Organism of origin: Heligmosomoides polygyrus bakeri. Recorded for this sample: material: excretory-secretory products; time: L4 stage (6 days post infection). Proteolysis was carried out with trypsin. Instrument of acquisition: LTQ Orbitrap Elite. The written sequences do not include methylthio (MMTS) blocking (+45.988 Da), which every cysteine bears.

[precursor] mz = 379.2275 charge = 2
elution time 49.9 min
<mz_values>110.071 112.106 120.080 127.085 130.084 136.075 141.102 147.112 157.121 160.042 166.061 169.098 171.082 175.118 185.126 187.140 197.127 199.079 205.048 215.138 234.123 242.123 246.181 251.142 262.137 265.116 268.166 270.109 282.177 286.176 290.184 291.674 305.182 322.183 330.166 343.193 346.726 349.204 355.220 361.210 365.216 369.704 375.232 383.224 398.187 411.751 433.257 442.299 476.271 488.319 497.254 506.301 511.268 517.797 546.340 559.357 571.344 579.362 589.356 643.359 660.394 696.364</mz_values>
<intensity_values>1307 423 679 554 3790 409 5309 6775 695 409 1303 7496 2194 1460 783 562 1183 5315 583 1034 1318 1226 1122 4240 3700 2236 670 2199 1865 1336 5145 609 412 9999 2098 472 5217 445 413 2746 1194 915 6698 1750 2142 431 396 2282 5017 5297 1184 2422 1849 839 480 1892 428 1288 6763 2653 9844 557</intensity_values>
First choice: PAITLDK, 0.99
Formula: C34H60N8O11
Calculated mass: 756.4382 Da
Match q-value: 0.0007
Residues the ladder does not order: none
Marked peaks: 130.084: y(1)-NH3, 141.102: a(2), 147.112: y(1), 169.098: b(2), 185.126: int(AI), 197.127: int(IT-H2O), 215.138: int(IT), 262.137: y(2), 282.177: b(3), 286.176: y(5)-H2O(2+), 322.183: y(6)-NH3(2+), 330.166: int(TLD), 365.216: b(4)-H2O, 383.224: b(4), 476.271: y(4), 571.344: y(5)-H2O, 589.356: y(5), 643.359: y(6)-NH3, 660.394: y(6)